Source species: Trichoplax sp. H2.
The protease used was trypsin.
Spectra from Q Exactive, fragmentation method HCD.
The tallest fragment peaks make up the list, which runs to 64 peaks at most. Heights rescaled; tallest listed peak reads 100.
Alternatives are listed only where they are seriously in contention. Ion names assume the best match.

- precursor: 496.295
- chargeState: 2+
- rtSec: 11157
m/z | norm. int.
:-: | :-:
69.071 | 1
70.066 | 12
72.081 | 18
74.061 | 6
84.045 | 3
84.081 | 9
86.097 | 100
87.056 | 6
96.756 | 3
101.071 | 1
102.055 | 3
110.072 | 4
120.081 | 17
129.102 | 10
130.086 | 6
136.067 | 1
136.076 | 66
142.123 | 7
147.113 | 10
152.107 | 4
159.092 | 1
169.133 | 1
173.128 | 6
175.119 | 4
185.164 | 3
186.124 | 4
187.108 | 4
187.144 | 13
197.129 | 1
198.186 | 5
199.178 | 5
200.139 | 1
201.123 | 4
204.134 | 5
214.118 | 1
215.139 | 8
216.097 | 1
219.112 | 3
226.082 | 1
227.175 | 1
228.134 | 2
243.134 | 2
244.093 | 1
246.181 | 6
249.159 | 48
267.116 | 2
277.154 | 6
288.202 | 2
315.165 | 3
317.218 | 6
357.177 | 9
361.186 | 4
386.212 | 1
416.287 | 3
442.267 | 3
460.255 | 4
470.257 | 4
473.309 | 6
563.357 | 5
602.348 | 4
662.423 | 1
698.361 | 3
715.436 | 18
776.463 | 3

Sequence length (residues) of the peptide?
Number of residues: 8.

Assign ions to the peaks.
147.113: y1 +K; 246.181: y2 +V; 473.309: y4 +NI; 602.348: y5 +E; 715.436: y6 +L; 277.154: b2 +YI; 129.102: y1-H2O; 130.086: y1-NH3; 249.159: a2; 200.139: int(NI-CO); 216.097: int(EN-CO); 226.082: int(EN-H2O); 227.175: int(IL); 228.134: int(NI); 243.134: int(LE); 244.093: int(EN); 357.177: int(LEN); 470.257: int(ILEN); 72.081: V immonium; 84.045: E-H2O immonium; 84.081: K-NH3 immonium; 86.097: L/I immonium; 87.056: N immonium; 102.055: E immonium; 136.076: Y immonium

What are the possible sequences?
#1 YILENIVK (firm, 98%)
Likely co-fragmented peptide: LTNVFVIGK, charge 2, m/z 495.80; its peaks: 204.134: y2; 215.139: b2; 317.218: y3; 416.287: y4; 563.357: y5; 662.423: y6; 776.463: y7